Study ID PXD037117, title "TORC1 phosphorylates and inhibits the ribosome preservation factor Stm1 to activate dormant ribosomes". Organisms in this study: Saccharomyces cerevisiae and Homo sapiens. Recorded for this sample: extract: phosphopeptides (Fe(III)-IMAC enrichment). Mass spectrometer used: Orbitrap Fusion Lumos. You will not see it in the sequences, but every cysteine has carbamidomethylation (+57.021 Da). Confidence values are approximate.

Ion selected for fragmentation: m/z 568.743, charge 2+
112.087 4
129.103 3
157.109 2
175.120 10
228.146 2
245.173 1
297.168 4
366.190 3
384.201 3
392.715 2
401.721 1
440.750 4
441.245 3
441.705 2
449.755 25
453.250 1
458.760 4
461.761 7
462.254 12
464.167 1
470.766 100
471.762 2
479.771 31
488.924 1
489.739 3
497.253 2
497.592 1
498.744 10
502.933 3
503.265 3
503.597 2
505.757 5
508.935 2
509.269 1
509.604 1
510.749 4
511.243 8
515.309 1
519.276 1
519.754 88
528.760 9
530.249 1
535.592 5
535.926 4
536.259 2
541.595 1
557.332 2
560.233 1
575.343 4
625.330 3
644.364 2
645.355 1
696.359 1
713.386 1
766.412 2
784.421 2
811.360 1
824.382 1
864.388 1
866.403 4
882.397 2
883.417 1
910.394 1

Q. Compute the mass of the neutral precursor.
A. Evaluating 2 × (m/z − 1.00728) gives 1135.471 Da.

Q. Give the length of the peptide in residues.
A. Its length is 8 residues.

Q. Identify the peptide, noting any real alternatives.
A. RAS[+79.9663]S[+79.9663]PFRR, 99%

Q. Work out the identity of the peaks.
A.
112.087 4 imm. R-NH3
129.103 3 none
157.109 2 y1-H2O
175.120 10 y1
228.146 2 b2
245.173 1 none
297.168 4 b3-H3PO4
366.190 3 none
384.201 3 none
392.715 2 none
401.721 1 none
440.750 4 none
441.245 3 none
441.705 2 y7-H3PO4++
449.755 25 none
453.250 1 none
458.760 4 none
461.761 7 none
462.254 12 none
464.167 1 b4-H3PO4
470.766 100 none
471.762 2 none
479.771 31 none
488.924 1 none
489.739 3 none
497.253 2 none
497.592 1 none
498.744 10 none
502.933 3 none
503.265 3 none
503.597 2 none
505.757 5 none
508.935 2 none
509.269 1 none
509.604 1 none
510.749 4 none
511.243 8 none
515.309 1 none
519.276 1 none
519.754 88 prec-H3PO4++
528.760 9 none
530.249 1 none
535.592 5 none
535.926 4 none
536.259 2 none
541.595 1 none
557.332 2 y4-H2O
560.233 1 prec-NH3++
575.343 4 y4
625.330 3 none
644.364 2 y5-H3PO4
645.355 1 none
696.359 1 none
713.386 1 none
766.412 2 none
784.421 2 none
811.360 1 y6-H3PO4
824.382 1 none
864.388 1 b7-H3PO4
866.403 4 none
882.397 2 y7-H3PO4
883.417 1 none
910.394 1 none

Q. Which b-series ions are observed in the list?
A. b2.